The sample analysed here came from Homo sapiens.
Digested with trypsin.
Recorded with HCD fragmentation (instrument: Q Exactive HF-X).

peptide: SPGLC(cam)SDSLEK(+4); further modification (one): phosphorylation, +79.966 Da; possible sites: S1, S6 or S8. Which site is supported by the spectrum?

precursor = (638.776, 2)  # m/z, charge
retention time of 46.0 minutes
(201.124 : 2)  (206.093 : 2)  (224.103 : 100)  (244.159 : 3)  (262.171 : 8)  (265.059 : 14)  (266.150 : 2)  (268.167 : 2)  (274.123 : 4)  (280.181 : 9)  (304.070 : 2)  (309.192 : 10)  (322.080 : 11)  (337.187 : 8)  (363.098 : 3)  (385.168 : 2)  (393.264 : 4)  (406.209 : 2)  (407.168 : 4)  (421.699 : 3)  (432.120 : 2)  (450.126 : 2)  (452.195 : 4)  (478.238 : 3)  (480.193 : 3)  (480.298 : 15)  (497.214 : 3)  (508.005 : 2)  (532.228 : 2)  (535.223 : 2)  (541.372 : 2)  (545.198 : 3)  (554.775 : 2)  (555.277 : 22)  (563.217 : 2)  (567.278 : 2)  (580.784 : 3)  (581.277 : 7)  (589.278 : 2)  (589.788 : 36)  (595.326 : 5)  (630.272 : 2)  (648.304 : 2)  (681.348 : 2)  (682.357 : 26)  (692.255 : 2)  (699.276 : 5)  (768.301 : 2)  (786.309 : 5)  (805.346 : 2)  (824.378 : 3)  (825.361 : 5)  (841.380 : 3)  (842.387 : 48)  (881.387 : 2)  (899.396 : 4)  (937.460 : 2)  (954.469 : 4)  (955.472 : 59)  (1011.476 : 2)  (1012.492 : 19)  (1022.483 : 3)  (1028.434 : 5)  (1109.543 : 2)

Modification site S1, peptide S(ph)PGLC(cam)SDSLEK(+4). The observation of y6 at 682.357, y7 at 842.387 and y8 at 955.472 is consistent with S1 and inconsistent with S6. Judged by y6 at 682.357, y7 at 842.387 and y8 at 955.472, the fit is to S1 and not to S8.

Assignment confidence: almost certain
Fragment ions:
201.124: int(SL)
224.103: b3-H3PO4
262.171: y2-H2O
265.059: b2
268.167: int(PGL)
274.123: int(LC(cam))
280.181: y2
304.070: b3-H2O
322.080: b3
337.187: b4-H3PO4
363.098: int(C(cam)SD)
393.264: y3
421.699: y7^2
478.238: y8^2
480.298: y4
497.214: b5-H3PO4
555.277: y10^2
589.788: p-H3PO4^2
595.326: y5
682.357: y6
699.276: b7-H3PO4
786.309: b8-H3PO4
824.378: y7-H2O
825.361: y7-NH3
842.387: y7
899.396: b9-H3PO4
937.460: y8-H2O
955.472: y8
1012.492: y9
1028.434: b10-H3PO4
1109.543: y10